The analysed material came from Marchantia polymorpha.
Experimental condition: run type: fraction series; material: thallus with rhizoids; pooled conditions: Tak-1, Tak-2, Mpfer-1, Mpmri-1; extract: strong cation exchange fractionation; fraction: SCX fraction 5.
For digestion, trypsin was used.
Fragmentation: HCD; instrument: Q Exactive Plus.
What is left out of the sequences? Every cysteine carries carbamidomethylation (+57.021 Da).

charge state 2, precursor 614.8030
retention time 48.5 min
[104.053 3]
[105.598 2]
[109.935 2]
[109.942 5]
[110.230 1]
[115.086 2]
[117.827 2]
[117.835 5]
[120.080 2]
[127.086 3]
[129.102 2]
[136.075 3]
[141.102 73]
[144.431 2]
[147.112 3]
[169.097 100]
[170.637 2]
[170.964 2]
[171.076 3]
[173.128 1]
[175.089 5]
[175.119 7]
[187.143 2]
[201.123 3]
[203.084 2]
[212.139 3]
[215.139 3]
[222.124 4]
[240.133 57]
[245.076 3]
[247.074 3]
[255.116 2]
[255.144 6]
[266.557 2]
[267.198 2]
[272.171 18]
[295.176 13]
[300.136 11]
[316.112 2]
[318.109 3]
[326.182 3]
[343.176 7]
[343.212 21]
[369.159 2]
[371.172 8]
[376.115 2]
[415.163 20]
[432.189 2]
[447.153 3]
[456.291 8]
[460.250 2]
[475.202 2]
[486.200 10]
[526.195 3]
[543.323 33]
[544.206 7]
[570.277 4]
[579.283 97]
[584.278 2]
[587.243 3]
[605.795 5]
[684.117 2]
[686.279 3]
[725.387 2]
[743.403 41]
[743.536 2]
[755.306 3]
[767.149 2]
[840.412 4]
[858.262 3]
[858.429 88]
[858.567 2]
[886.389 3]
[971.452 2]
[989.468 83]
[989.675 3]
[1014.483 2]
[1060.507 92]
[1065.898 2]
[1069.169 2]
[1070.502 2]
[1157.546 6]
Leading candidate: APAMDEASIAPR
Probability correct: 99%
Other contenders: none found
Theoretical neutral mass: 1227.5918 Da; Mass error: -0.3 ppm; Explained intensity: 89%; Precursor neutral mass: 1227.591 Da
Labelled peaks:
| m/z | ion |
|---|---|
| 175.119 | y1 |
| 272.171 | y2 |
| 343.212 | y3 |
| 456.291 | y4 |
| 543.323 | y5 |
| 743.403 | y7 |
| 858.429 | y8 |
| 989.468 | y9 |
| 1060.507 | y10 |
| 579.283 | y11++ |
| 169.097 | b2 |
| 240.133 | b3 |
| 371.172 | b4 |
| 486.200 | b5 |
| 686.279 | b7 |
| 886.389 | b9 |
| 255.144 | y2-NH3 |
| 326.182 | y3-NH3 |
| 725.387 | y7-H2O |
| 840.412 | y8-H2O |
| 971.452 | y9-H2O |
| 570.277 | y11-H2O++ |
| 222.124 | b3-H2O |
| 755.306 | b8-H2O |
| 141.102 | a2 |
| 212.139 | a3 |
| 343.176 | a4 |
| 605.795 | prec-H2O++ |
| 173.128 | internal SI-CO |
| 175.089 | internal AM-CO |
| 201.123 | internal SI |
| 203.084 | internal AM |
| 245.076 | internal DE |
| 247.074 | internal MD |
| 300.136 | internal PAM |
| 316.112 | internal DEA |
| 318.109 | internal AMD |
| 376.115 | internal MDE |
| 415.163 | internal PAMD |
| 447.153 | internal AMDE |
| 544.206 | internal PAMDE |
| 104.053 | imm. M |